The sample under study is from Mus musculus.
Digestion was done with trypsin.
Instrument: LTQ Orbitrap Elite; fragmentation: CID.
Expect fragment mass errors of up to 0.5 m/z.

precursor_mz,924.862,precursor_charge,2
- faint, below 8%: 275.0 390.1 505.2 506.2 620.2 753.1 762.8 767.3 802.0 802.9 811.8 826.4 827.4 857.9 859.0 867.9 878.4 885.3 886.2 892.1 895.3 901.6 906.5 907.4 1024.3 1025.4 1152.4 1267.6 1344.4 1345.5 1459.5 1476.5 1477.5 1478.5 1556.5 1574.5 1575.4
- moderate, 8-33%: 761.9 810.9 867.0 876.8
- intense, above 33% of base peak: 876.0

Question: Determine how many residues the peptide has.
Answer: A total of 15 residues.

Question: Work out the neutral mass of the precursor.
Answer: 1847.709 Da = 2 × (m/z − 1.00728).

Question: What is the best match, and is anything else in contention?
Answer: LDGES(+79.97)DKEQFDDDQK [0.99]

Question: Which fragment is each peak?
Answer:
precursor-H3PO4++: 876.0
y13-H3PO4++: 761.9
y13++: 810.9
b13+: 1574.5
b13+ isotope: 1575.4
b13-H3PO4+: 1476.5
b13-H3PO4+ isotope: 1477.5
y4+: 505.2
y3+: 390.1
b11+: 1344.4
y6+: 767.3
y5+: 620.2
b12+: 1459.5
b11+ isotope: 1345.5
b13-H2O+: 1556.5